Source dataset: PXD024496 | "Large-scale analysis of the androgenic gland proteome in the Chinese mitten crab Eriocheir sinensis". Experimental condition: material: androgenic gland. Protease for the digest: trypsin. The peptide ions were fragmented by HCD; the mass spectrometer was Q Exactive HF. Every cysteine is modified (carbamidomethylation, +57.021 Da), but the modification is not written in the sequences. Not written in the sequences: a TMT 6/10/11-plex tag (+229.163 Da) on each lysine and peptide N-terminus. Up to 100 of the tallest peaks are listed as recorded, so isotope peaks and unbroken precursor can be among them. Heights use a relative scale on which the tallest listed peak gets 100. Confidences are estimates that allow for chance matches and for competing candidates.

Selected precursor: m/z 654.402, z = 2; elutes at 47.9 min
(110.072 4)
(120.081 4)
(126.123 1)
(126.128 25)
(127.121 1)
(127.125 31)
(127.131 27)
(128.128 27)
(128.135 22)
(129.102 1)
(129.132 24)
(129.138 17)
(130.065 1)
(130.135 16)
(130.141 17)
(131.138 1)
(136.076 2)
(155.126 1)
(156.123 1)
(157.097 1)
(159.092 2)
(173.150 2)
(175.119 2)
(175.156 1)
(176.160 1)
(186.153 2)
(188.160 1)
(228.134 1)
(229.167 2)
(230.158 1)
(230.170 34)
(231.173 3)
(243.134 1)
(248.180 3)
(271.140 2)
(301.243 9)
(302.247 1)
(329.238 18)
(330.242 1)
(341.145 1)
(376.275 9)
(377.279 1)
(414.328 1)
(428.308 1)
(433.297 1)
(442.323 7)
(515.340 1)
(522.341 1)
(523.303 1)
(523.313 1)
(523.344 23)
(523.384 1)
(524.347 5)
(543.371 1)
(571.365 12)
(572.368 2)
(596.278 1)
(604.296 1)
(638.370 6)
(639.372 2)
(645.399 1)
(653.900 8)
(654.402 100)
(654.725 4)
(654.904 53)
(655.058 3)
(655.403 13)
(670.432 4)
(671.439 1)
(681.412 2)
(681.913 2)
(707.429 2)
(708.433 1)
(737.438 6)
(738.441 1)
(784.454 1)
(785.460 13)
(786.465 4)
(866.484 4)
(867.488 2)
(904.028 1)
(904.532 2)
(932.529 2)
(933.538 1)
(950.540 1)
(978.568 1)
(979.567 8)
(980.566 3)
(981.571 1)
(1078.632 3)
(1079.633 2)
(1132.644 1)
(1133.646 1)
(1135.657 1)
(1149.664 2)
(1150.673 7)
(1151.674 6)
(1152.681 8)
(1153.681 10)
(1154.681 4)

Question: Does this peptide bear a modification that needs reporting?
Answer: Nope.

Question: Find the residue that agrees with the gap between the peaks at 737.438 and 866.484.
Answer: The gap is 129.046, which matches glutamate (E), residue mass 129.043.

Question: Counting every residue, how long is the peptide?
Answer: Residues: 7.

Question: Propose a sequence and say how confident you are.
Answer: VLEVDFK
Estimated probability: 95%

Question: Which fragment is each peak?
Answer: p++ (654.402) | p++ 13C (654.904) | whole tag (230.170) | tag reporter (127.125) | tag reporter (127.131) | tag reporter (128.128) | tag reporter (126.128) | tag reporter (129.132) | y2+ (523.344) | tag reporter (128.135) | b1+ (329.238) | tag reporter (130.141) | tag reporter (129.138) | tag reporter (130.135) | b5+ (785.460) | p++ 13C2 (655.403) | b3+ (571.365) | a1+ (301.243) | y1+ (376.275) | y6+ (979.567) | b2+ (442.323) | y3+ (638.370) | y4+ (737.438) | y2+ 13C (524.347) | y5+ (866.484) | imm(F) (120.081) | b4+ (670.432) | b5+ 13C (786.465) | y6+ 13C (980.566) | whole tag 13C (231.173) | b3+ 13C (572.368) | y5+ 13C (867.488) | a6+ (904.532) | y3+ 13C (639.372) | b6+ (932.529) | y1+ 13C (377.279) | y4+ 13C (738.441) | a3+ (543.371) | p-H2O++ (645.399) | b1+ 13C (330.242) | a2+ (414.328) | a1+ 13C (302.247) | tag reporter (127.121) | b4+ 13C (671.439) | tag reporter (126.123) | int. LE (243.134) | tag reporter (131.138) | y6+ 13C2 (981.571) | b6+ 13C (933.538)

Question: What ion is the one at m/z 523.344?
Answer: The peak at m/z 523.344 is assigned to y2+, which represents the last 2 residues (FK), charge 1+.

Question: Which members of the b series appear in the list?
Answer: b1, b2, b3, b4, b5 and b6.

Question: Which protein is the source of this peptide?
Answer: protein-glutamine gamma-glutamyltransferase (J9PCH1), residues 52 to 58.